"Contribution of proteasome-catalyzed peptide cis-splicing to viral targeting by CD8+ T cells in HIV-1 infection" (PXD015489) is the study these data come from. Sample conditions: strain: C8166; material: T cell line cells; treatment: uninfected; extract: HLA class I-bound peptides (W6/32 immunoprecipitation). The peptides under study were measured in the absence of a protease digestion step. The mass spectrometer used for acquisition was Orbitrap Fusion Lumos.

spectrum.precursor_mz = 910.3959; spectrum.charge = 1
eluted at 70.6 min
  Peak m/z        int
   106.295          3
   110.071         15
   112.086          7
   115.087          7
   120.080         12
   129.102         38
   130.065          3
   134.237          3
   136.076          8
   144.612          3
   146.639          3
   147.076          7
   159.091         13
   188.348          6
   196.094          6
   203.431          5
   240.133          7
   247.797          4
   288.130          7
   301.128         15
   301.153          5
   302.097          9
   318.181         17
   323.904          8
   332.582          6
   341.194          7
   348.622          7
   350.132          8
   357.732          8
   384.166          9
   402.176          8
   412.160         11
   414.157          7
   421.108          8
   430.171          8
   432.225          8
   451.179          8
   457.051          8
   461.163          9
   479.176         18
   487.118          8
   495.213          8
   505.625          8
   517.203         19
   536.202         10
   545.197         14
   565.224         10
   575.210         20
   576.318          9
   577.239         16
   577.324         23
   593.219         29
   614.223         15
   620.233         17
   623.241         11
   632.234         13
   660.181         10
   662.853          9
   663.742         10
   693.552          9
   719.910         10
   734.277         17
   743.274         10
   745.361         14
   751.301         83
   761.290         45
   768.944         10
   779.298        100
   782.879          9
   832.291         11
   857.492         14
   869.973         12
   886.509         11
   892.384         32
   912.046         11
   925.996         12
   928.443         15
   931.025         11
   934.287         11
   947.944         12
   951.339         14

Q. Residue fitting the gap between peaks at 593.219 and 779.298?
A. They sit 186.079 apart, and that matches tryptophan (W) (residue mass 186.079).

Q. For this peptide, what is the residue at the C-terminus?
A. Leucine or isoleucine, written L/I.

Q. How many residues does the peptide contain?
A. The peptide is 8 residues long.

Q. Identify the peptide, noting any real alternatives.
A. FSDEGGWL 99%

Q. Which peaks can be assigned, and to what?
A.
- 779.298: b7+
- 751.301: a7+
- 761.290: b7-H2O+
- 892.384: parent-H2O+
- 593.219: b6+
- 575.210: b6-H2O+
- 479.176: b4+
- 318.181: y2+
- 301.128: internal-GGW
- 159.091: imm W
- 120.080: imm F
- 536.202: b5+
- 565.224: a6+
- 302.097: internal-DEG
- 461.163: b4-H2O+
- 451.179: a4+
- 350.132: b3+
- 432.225: y4+
- 430.171: internal-EGGW